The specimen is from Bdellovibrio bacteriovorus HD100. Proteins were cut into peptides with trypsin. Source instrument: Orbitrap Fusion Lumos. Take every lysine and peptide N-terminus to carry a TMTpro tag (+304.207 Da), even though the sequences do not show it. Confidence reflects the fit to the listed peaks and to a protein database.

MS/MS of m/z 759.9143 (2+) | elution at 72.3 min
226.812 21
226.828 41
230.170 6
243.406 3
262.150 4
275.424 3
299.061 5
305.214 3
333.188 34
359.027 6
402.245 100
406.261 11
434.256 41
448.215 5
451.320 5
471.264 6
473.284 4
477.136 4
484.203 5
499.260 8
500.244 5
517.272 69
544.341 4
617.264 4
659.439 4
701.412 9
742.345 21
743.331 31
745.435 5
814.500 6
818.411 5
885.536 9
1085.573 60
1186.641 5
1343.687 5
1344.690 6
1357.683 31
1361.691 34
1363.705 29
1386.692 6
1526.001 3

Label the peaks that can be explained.
| m/z | ion |
|---|---|
| 1085.573 | y10 |
| 434.256 | b1 |
| 333.188 | y3 |
| 406.261 | a1 |
| 885.536 | b6 |
| 701.412 | b4 |
| 814.500 | b5 |
| 818.411 | y7 |
| 448.215 | y4 |
| 1186.641 | b8 |
| 617.264 | y5-NH3 |
| 262.150 | y2 |
| 305.214 | whole tag |

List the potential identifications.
{"EPGILAWDASR": 0.99}

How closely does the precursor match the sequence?
theoretical_mz=759.9154; error=-1.5 ppm.

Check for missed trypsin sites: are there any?
Zero.

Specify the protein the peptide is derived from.
DUF1266 domain-containing protein (Bd3309, Q6MI61), residues 166 to 176.

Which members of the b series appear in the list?
b1, b4, b5, b6 and b8.